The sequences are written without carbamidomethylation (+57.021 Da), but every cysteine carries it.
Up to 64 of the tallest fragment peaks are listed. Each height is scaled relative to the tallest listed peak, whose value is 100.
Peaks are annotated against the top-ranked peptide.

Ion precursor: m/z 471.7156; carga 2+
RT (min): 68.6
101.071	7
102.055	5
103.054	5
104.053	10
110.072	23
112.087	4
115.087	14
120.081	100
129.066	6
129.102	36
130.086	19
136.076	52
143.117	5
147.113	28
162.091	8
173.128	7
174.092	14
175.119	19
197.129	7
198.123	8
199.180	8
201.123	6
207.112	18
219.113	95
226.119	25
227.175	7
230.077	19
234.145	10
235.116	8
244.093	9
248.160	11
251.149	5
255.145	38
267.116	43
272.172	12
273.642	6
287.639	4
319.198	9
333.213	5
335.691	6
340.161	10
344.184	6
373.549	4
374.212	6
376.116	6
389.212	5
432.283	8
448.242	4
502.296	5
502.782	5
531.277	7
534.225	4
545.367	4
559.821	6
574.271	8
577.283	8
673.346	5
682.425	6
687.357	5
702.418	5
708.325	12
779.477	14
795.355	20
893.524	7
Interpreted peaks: y1 +K = 147.113, y2 +S = 234.145, y3 +V = 333.213, y4 +D = 448.242, y5 +E = 577.283, y6 +M = 708.325, y7 +S = 795.355, y1-H2O = 129.102, y1-NH3 = 130.086, a2 = 207.112, int MED = 376.116, imm(E) = 102.055, imm(M) = 104.053, imm(F) = 120.081
Best hit: FSMEDVSK
Assignment confidence: high
PTMs: none | Molecular formula: C40H63N9O15S | Matched intensity: 32% | Bond coverage: 7 of 7 | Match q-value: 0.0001 | Taxon: Homo sapiens | Observed mass: 941.417 Da | Order not fixed by the main ion series: none
Likely interfering peptide: YMPQNPHIIATK [z=3] - y2 = 248.160, y3 = 319.198, y4 = 432.283, y5 = 545.367, y6 = 682.425, y7 = 779.477, y8 = 893.524

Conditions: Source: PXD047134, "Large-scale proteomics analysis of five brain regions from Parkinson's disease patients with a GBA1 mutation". Sample organism: Homo sapiens. Experimental condition: material: brain tissue; clinical group: idiopathic Parkinson's disease. Proteolysis was carried out with trypsin. The mass spectrometer used was Q Exactive HF, with HCD as the fragmentation method.